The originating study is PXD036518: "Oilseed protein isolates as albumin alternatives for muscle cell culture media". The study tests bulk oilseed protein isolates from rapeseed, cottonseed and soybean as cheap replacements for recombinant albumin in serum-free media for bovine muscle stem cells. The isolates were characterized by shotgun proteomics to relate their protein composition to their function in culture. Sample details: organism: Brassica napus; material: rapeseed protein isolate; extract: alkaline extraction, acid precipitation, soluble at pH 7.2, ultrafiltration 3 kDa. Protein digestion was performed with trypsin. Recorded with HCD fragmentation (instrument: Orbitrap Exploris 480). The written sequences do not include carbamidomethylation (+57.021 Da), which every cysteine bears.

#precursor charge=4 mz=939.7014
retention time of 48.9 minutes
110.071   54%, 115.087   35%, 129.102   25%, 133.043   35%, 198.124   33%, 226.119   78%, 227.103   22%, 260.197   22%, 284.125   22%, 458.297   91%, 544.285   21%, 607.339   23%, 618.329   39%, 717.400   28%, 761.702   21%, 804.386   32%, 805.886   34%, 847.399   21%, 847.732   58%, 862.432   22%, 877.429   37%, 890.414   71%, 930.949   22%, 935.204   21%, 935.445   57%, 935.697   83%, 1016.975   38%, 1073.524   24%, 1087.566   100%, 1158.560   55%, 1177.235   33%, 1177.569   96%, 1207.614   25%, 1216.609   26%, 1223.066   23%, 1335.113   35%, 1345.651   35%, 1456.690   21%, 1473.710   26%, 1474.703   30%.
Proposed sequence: PQ(+0.98)GPQQRPPLLQQCCNELHQEEPLCVCPTLK (70%); alternatively PQGPQ(+0.98)QRPPLLQQCCNELHQEEPLCVCPTLK (5%); alternatively PQGPQQ(+0.98)RPPLLQQCCNELHQEEPLCVCPTLK (5%)
Fragment annotation for the leading candidate:
- y2, 260.20
- y4, 458.30
- y5, 618.33
- y6, 717.40
- y7, 877.43
- y9, 1087.57
- y9^2+, 544.29
- y10, 1216.61
- y11, 1345.65
- y12, 1473.71
- y13^2+, 805.89
- y14^2+, 862.43
- y29^3+, 1177.24
- b2, 227.10
- b3, 284.13
- b11^2+, 607.34
- b17^2+, 1016.98
- b18^2+, 1073.52
- b19^3+, 761.70
- b20^3+, 804.39
- b21^3+, 847.40
- b22^2+, 1335.11
- b22^3+, 890.41
- y1-H2O, 129.10
- y12-NH3, 1456.69
- precursor-H2O^4+, 935.20
- precursor-NH3^4+, 935.45
- int. PQ-CO, 198.12
- int. PQ, 226.12
- imm. H, 110.07
- imm. C(cam), 133.04
- b21^3+ isotope, 847.73
- precursor-NH3^4+ isotope, 935.70
- y29^3+ isotope, 1177.57
- y12 isotope, 1474.70